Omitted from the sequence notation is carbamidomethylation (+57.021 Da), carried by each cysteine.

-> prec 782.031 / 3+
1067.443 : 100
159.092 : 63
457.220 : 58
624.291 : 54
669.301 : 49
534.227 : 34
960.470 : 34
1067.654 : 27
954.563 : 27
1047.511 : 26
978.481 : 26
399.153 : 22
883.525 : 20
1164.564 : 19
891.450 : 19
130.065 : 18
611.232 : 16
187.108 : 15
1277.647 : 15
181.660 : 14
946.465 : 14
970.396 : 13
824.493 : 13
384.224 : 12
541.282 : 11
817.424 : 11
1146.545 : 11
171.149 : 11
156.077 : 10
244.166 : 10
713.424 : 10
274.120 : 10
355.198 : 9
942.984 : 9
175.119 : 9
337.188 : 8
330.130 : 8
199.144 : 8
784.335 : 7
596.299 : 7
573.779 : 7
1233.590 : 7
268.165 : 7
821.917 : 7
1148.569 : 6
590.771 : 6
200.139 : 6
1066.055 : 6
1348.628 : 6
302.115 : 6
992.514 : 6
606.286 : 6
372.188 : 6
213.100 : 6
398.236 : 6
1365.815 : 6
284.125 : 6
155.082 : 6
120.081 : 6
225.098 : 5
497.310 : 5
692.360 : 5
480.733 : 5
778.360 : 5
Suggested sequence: SHGWGVPGLSWLPGEDPDPFGH
P(correct): 0.99
Chemical formula: C109H146N28O31 | Share of listed intensity explained: 65% | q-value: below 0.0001 | Protein: Peptide deformylase (def, P9WIJ3) | Location: 176-197 | Observed mass: 2343.071 Da | Residues whose order the peaks leave open: S1-H2, G3-V6, P7-G8, G14-E15, P17-D18, P19-F20
Explained peaks: 120.08 (immonium F), 155.08 (internal PG), 156.08 (y1), 159.09 (immonium W), 213.10 (y2), 225.10 (b2), 268.17 (internal PGL), 274.12 (internal SW), 284.13 (internal PGE), 355.20 (internal PGLS), 399.15 (internal PGED), 457.22 (y4), 480.73 (b10-H2O^2), 534.23 (y10^2), 541.28 (internal PGLSW), 573.78 (b11-H2O^2), 590.77 (y11^2), 596.30 (a6), 606.29 (b6-H2O), 611.23 (internal PGEDPD), 624.29 (b6), 669.30 (y6), 778.36 (b8), 784.34 (y7), 891.45 (b9), 960.47 (b10-H2O), 970.40 (y9), 978.48 (b10), 1067.44 (y10), 1146.55 (b11-H2O), 1164.56 (b11), 1277.65 (b12)
Another precursor seems to contribute: VVANILAGLGVIAEPK/2 at m/z 782.48, with 199.14 (b2), 244.17 (y2), 384.22 (b4), 497.31 (b5), 713.42 (y7), 883.53 (y9), 954.56 (y10), 1067.65 (y11), 1365.82 (y14)

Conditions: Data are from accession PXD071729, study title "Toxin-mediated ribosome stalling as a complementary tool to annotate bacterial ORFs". The sample is from Mycobacterium tuberculosis H37Rv. Digest: trypsin. MS/MS acquired on Orbitrap Eclipse.